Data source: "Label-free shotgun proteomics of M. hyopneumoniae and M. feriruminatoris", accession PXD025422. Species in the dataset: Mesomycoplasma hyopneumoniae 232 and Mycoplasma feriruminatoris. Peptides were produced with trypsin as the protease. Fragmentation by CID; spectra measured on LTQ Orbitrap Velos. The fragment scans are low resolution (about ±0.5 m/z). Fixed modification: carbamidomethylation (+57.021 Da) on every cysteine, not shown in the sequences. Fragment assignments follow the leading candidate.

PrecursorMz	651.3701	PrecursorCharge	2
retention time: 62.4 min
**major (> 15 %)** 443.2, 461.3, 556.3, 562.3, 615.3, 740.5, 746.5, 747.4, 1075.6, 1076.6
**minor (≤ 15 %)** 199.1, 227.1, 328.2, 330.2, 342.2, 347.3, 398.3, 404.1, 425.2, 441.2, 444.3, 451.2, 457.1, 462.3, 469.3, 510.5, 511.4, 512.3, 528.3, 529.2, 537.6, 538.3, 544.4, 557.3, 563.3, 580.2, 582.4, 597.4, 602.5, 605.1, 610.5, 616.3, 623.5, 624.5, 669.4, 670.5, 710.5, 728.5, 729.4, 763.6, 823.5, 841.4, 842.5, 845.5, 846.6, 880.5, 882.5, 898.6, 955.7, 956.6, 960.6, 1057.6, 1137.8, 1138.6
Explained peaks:
a2: 199.1
b2: 227.1
y3-NH3: 330.2
b3: 342.2
y3: 347.3
y4: 404.1
y5-H2O: 443.2
b4: 457.1
y5: 461.3
y5 isotope: 462.3
a5: 528.3
y6-H2O: 544.4
b5: 556.3
b5 isotope: 557.3
y6: 562.3
y6 isotope: 563.3
y7-H2O: 615.3
b6: 669.4
b6 isotope: 670.5
y8-H2O: 728.5
b7: 740.5
y8: 746.5
y8 isotope: 747.4
b8-H2O: 823.5
b8: 841.4
b8 isotope: 842.5
y9: 845.5
y9 isotope: 846.6
b9-H2O: 880.5
b9: 898.6
y10: 960.6
y11-H2O: 1057.6
y11: 1075.6
y11 isotope: 1076.6
Possible sequences:
  IIDDVLATGGTVK: almost certain
PTMs: none
Chemical formula: C57H100N14O20
Theoretical neutral mass: 1300.7238 Da
Error: +1.4 ppm
Matched intensity: 81%
Backbone bonds with an ion: 9 of 12
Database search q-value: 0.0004
Precursor neutral mass: 1300.726 Da
Termini: one end was not made by the enzyme
Residues whose order the peaks leave open: T11-K13